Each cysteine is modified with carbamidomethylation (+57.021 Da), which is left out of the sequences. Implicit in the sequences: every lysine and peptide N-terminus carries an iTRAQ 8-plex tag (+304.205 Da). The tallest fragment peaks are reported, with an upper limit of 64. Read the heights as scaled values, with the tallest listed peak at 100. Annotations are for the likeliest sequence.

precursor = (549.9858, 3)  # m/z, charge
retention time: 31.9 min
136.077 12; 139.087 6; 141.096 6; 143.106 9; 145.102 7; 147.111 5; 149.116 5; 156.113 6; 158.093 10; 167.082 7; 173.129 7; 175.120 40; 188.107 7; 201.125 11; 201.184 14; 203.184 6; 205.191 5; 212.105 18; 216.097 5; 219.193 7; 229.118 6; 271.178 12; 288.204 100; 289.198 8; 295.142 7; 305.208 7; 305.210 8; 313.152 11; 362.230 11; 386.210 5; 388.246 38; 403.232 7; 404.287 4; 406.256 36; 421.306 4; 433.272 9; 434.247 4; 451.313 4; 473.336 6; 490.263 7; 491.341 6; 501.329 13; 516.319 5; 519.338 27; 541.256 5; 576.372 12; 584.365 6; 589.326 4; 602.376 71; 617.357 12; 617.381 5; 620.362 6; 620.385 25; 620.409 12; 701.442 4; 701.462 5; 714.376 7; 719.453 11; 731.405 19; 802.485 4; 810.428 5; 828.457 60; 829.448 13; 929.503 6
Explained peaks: 175.120 [y1 +R], 288.204 [y2 +L], 403.232 [y3 +D], 516.319 [y4 +I], 617.357 [y5 +T], 731.405 [y6 +N], 828.457 [y7 +P], 929.503 [y8 +T], 406.256 [b1 +T], 519.338 [b2 +L], 620.385 [b3 +T], 719.453 [b4 +V], 158.093 [y1-NH3], 271.178 [y2-NH3], 386.210 [y3-NH3], 714.376 [y6-NH3], 501.329 [b2-H2O], 602.376 [b3-H2O], 701.442 [b4-H2O], 802.485 [b5-H2O], 491.341 [a2], 173.129 [internal TV-CO], 201.125 [internal TV], 216.097 [internal NT], 229.118 [internal ID], 295.142 [internal TPN-H2O], 313.152 [internal TPN], 305.210 [cleaved tag]
Potential peptides:
#1 TLTVTPNTIDLR (0.99)
Modified residues: only the fixed ones
Chemical formula: C65[13C]7H126N19[15N]O23
Intensity explained: 64%
Cleavages seen: 11 of 11
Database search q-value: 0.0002
From protein: Integrin subunit alpha 6 (ITGA6, A0ABI7ZUC6)
Location: 512-523
Species: Felis catus

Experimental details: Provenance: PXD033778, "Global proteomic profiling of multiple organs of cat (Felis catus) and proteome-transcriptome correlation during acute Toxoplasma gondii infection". Source species: Felis catus. Digestion protease: trypsin. The mass spectrometer was TripleTOF 5600.